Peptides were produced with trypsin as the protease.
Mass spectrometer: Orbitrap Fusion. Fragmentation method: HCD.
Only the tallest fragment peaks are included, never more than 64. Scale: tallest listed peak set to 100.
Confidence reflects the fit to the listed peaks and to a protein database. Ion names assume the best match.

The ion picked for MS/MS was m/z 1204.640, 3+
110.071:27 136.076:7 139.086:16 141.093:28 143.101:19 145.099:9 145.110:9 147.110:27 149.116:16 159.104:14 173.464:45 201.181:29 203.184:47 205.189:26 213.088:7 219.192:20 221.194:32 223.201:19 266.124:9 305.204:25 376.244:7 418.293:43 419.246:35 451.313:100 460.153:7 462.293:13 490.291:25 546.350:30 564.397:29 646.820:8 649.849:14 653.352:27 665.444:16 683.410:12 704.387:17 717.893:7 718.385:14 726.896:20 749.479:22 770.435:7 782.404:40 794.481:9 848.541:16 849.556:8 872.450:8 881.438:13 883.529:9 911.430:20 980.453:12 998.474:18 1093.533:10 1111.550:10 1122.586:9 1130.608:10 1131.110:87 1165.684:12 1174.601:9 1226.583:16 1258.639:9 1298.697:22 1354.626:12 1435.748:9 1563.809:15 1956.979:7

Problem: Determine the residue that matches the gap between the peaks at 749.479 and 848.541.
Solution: The match is valine (V): gap 99.062, residue mass 99.068.

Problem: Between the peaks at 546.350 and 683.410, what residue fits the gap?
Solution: Gap of 137.060 observed, consistent with residue mass 137.059 for histidine (H).

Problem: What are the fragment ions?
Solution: 451.313 y1; 564.397 y2; 749.479 y4; 848.541 y5; 1165.684 y8; 418.293 b1; 546.350 b2; 683.410 b3; 770.435 b4; 883.529 b5; 1298.697 b9; 649.849 b9²⁺; 1435.748 b10; 718.385 b10²⁺; 1563.809 b11; 782.404 b11²⁺; 872.450 b13-H2O²⁺; 1956.979 b15-NH3; 1258.639 b20-H2O²⁺; 110.071 immonium H

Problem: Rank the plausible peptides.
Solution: [+304.2054]-IQHSITAQDHQPTPDSC[+57.0215]IISMVVGQLK[+304.2054]
Estimated probability: 0.99

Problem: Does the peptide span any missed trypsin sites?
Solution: The peptide contains none.

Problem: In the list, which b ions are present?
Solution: b1, b2, b3, b4, b5, b9, b10 and b11.